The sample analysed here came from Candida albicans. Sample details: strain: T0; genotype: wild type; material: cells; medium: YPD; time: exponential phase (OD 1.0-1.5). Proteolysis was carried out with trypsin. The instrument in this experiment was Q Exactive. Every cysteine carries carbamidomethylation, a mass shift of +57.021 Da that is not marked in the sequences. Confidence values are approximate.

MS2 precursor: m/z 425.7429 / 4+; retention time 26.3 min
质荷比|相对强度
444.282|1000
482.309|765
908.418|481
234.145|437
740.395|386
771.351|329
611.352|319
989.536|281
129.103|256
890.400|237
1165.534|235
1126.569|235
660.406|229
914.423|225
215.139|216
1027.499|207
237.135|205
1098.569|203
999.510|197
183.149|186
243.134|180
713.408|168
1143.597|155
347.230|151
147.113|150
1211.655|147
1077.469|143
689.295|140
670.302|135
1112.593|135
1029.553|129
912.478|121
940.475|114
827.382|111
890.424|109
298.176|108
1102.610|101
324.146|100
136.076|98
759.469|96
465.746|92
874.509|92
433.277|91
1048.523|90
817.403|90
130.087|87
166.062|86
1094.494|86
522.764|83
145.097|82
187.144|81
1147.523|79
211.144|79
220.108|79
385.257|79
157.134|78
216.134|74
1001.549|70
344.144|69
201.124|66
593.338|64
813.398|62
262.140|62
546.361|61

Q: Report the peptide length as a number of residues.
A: The peptide has 15 residues.

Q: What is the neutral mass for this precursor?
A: It is 1698.942 Da, since (m/z − 1.00728) × 4 gives that value.

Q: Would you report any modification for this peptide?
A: None to report.

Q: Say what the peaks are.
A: 129.103 is y1-18; 130.087 is y1-17; 147.113 is y1; 216.134 is y2-18; 234.145 is y2; 237.135 is b2; 298.176 is internal PIS; 347.230 is y3; 433.277 is y8-18^2; 444.282 is y4; 465.746 is b8^2; 689.295 is b6; 817.403 is b7; 912.478 is b8-18; 1001.549 is a9; 1029.553 is b9; 1126.569 is b10-17; 1143.597 is b10

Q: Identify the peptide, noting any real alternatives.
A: VHADHEKIVNIPISK (0.99)
Apparently also in the isolation window: ATLDDVNIKTGK (3+, m/z 425.57): 546.361 is y5; 660.406 is y6; 759.469 is y7; 1102.610 is y10